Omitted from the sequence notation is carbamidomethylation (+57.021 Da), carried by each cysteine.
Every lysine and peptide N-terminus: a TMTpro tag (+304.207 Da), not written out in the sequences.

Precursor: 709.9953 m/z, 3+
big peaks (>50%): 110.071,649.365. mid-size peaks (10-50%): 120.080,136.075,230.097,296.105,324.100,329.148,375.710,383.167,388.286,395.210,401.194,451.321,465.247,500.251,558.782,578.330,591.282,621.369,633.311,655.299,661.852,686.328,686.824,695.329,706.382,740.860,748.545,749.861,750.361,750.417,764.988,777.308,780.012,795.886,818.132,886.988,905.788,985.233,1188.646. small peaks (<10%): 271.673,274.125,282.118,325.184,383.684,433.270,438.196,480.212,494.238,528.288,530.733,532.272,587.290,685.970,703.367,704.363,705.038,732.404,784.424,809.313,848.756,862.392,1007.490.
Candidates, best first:
* CLATPCHTSGHICYF: very strong
PTMs: only the fixed ones | Molecular formula: C86[13C]7H139N23[15N]2O26S3 | Calculated monoisotopic mass: 2126.9661 Da | Intensity explained: 49% | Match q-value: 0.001 | Residues whose order the peaks leave open: P5-C6, H7-G10, H11-C13, Y14-F15
Ion assignments: 110.071 imm. H, 120.080 imm. F, 136.075 imm. Y, 282.118 internal-SGH, 296.105 internal-CY-CO, 324.100 internal-CY, 329.148 y2+, 383.167 internal-HTSG, 465.247 b1+, 578.330 b2+, 621.369 a3+, 649.365 b3+, 686.328 b10-H2O++, 686.824 b10-H2O++ 13C, 695.329 b10++, 732.404 b4-H2O+, 750.417 b4+, 1007.490 b6+

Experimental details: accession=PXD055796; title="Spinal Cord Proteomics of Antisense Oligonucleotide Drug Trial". The sample material stems from Homo sapiens. Sample conditions: run type: fraction series; material: spinal cord tissue; extract: high-pH reversed-phase peptide fraction; fraction: 87. Protease used: trypsin. Instrument used: Orbitrap Astral. Fragmentation used: HCD.